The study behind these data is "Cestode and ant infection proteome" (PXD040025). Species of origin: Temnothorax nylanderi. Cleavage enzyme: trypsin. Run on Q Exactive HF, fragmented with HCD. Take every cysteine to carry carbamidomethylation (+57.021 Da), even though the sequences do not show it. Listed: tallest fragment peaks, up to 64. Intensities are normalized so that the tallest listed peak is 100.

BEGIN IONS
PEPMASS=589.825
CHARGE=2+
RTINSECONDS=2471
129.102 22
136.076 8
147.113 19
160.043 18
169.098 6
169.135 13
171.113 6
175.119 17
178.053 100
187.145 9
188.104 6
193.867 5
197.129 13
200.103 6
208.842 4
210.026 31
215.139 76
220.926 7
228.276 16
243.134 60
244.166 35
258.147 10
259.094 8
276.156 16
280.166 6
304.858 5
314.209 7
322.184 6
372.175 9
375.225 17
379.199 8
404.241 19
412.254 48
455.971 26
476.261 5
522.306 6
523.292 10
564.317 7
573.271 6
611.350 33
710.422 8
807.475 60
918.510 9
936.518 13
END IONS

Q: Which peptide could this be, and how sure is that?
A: LEEPVAQPAPK
Certainty: 99%
Alternative assignments: n/a

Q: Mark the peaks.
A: 215.139 a2, 807.475 y8, 243.134 b2, 412.254 y4, 244.166 y2, 611.350 y6, 129.102 y1-H2O, 404.241 y8(2+), 147.113 y1, 936.518 y9, 197.129 int(PV), 169.135 int(PV-CO), 523.292 y5-NH3, 372.175 b3, 918.510 y9-H2O, 710.422 y7, 259.094 int(EE), 564.317 int(PVAQPA), 169.098 int(PA), 200.103 int(AQ), 171.113 int(VA)

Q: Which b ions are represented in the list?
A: b2 and b3.

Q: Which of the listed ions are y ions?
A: y1, y2, y4, y6, y7, y8 and y9.

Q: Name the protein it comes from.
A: Probable serine/threonine-protein kinase kinX (LOC112459079, A0A6J1QDG5, Temnothorax curvispinosus), residues 226 to 236 (not unique: other genes encoding it, 1).

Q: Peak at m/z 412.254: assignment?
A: For m/z 412.254, the assignment is y4: the last 4 residues (PAPK), charge 1+.